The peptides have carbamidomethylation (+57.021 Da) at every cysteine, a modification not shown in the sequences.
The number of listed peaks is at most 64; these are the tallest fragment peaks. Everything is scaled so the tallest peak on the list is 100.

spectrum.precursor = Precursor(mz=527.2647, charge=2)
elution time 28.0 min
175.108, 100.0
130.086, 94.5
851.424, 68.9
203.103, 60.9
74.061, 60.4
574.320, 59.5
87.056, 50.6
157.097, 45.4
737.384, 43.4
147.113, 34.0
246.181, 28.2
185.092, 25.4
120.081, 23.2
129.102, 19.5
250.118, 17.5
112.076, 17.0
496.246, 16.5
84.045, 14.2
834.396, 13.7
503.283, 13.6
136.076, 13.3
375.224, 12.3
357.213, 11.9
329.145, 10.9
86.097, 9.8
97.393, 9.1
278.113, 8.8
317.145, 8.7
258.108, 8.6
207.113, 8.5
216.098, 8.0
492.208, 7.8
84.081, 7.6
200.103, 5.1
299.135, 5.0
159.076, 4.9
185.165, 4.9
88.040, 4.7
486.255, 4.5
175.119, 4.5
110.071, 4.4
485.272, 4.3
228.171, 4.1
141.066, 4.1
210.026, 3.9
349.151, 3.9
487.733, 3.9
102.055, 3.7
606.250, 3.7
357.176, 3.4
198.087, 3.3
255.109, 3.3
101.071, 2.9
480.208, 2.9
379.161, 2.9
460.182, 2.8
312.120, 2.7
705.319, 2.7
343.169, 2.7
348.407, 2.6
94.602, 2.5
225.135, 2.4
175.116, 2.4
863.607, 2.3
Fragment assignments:
y1+ +K: 147.11
y2+ +V: 246.18
y3+ +E: 375.22
y4+ +Q: 503.28
y5+ +A: 574.32
y6+ +Y: 737.38
y7+ +N: 851.42
b2+ +TT: 203.10
b3+ +N: 317.15
b4+ +Y: 480.21
y1-H2O+: 129.10
y1-NH3+: 130.09
y2-H2O+: 228.17
y3-H2O+: 357.21
y4-H2O+: 485.27
y4-NH3+: 486.26
y7-NH3+: 834.40
b2-H2O+: 185.09
b3-H2O+: 299.14
a1+: 74.06
a2+: 175.11
internal TN-H2O: 198.09
internal AQ: 200.10
internal TN: 216.10
internal NY-CO: 250.12
internal QE: 258.11
internal NY: 278.11
internal AQE: 329.15
internal NYA: 349.15
internal QEV: 357.18
internal TNY: 379.16
internal YAQE: 492.21
immonium E-H2O: 84.05
immonium K-NH3: 84.08
immonium N: 87.06
immonium Q: 101.07
immonium E: 102.06
immonium Y: 136.08
Sequence: TTNYAQEVK [99%]
Elemental formula: C45H72N12O17
Precursor error: +1.0 ppm
Intensity explained: 81%
Backbone bonds with an ion: 7 of 8
Organism: Porites lobata
Measured neutral mass: 1052.515 Da
Stretches of unproven order: none

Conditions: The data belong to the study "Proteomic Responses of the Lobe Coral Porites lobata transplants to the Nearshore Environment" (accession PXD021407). organism=Porites lobata. Reciprocal transplant experiment with lobe coral colonies from a polluted nearshore site and a less polluted offshore site, testing whether the populations are locally adapted. Fragments of three colonies per population were back- or cross-transplanted for 30 days (4 origin-by-site treatments) and the coral host proteome was compared. Recorded for this sample: material: coral fragment; extract: host S9 post-mitochondrial protein fraction, tryptic digest. Enzymatic digestion was performed using trypsin. Mass spectrometer: Q Exactive. Fragmentation method: HCD.